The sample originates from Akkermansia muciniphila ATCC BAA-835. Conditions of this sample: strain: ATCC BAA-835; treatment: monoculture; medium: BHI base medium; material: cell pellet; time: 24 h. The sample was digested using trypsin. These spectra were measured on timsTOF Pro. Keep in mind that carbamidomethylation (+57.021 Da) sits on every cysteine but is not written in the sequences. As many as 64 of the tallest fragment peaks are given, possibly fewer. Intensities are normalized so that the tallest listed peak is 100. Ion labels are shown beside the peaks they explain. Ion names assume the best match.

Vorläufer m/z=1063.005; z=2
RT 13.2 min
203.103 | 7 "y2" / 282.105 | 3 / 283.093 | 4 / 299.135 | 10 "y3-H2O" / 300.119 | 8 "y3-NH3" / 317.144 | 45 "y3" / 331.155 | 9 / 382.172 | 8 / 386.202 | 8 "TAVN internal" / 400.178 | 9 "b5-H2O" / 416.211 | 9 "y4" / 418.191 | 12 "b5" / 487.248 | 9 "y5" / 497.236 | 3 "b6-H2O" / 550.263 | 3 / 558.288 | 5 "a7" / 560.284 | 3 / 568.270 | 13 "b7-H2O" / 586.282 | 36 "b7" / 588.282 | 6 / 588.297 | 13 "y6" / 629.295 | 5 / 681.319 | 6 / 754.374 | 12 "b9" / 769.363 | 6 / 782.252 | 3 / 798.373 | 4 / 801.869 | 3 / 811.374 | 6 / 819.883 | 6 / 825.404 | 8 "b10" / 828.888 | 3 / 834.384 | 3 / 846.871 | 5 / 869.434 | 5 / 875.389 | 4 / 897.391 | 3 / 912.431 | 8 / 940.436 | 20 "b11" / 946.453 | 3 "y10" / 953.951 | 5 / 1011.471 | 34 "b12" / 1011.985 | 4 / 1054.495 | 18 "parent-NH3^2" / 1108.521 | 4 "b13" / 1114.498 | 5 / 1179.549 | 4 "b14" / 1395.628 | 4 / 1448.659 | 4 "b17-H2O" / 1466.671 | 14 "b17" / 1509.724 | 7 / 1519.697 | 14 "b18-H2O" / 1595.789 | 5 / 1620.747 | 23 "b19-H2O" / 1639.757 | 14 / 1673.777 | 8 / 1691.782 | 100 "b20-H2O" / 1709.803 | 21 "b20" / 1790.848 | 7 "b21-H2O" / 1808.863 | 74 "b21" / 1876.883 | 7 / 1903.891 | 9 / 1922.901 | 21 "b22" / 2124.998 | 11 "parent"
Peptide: TAASSPAPAADAPAADTATAVNPS
P(correct): 99%
Modified residues: none | Monoisotopic mass: 2123.9971 Da | Explained intensity: 77% | Cleavages seen: 14 of 23 | Protein match: Band 7 protein (Amuc_0578, B2UPD8) | Residues: 477-500 | Measured neutral mass: 2123.995 Da | Order not shown by the fragments: T1-S5, P6-A7, P8-A9, A15-T17, P23-S24